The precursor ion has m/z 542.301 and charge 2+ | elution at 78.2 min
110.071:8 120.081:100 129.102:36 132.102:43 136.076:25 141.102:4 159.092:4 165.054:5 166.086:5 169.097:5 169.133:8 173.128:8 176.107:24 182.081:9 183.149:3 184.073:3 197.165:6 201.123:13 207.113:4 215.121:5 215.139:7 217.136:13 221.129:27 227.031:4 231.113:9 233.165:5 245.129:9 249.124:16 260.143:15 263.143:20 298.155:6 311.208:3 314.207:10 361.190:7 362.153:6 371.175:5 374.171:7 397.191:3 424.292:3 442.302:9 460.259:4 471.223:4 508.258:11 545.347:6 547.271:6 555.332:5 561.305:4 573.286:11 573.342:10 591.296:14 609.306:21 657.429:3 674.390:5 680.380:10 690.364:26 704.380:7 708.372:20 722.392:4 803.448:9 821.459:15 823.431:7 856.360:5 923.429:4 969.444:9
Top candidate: FTMKTVLML
P(correct): 99%
PTMs: none
Elemental formula: C50H86N10O12S2
Matched intensity: 57%
Bond coverage: 6 of 8
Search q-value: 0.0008
Precursor neutral mass: 1082.587 Da
Fragment ions:
110.071 8 unknown
120.081 100 Imm-F
129.102 36 unknown
132.102 43 y1
136.076 25 unknown
141.102 4 unknown
159.092 4 unknown
165.054 5 unknown
166.086 5 unknown
169.097 5 unknown
169.133 8 unknown
173.128 8 int TV-CO
176.107 24 unknown
182.081 9 unknown
183.149 3 unknown
184.073 3 unknown
197.165 6 unknown
201.123 13 int TV
207.113 4 unknown
215.121 5 unknown
215.139 7 unknown
217.136 13 unknown
221.129 27 a2
227.031 4 unknown
231.113 9 b2-H2O
233.165 5 unknown
245.129 9 unknown
249.124 16 b2
260.143 15 int MK
263.143 20 y2
298.155 6 unknown
311.208 3 unknown
314.207 10 int TVL
361.190 7 int TMK
362.153 6 b3-H2O
371.175 5 unknown
374.171 7 unknown
397.191 3 unknown
424.292 3 unknown
442.302 9 int KTVL
460.259 4 int MKTV
471.223 4 unknown
508.258 11 b4
545.347 6 unknown
547.271 6 unknown
555.332 5 unknown
561.305 4 unknown
573.286 11 unknown
573.342 10 unknown
591.296 14 b5-H2O
609.306 21 b5
657.429 3 unknown
674.390 5 unknown
680.380 10 a6
690.364 26 b6-H2O
704.380 7 unknown
708.372 20 b6
722.392 4 unknown
803.448 9 b7-H2O
821.459 15 b7
823.431 7 unknown
856.360 5 unknown
923.429 4 unknown
969.444 9 unknown

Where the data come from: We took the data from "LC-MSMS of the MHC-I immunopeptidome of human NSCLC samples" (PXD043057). Source organism: Homo sapiens. Frozen tumor tissue homogenized in CHAPS lysis buffer; MHC I complexes immunoprecipitated with W6/32 antibody beads, acid-eluted, peptides desalted on C18 stage tips; label-free nanoLC-MS/MS (C18, positive mode) on Q Exactive HF or Orbitrap Exploris 480. Recorded for this sample: material: lung tumor tissue; clinical group: non-small cell lung carcinoma; extract: MHC class I immunoprecipitation (W6/32), eluted peptides. Protease: none.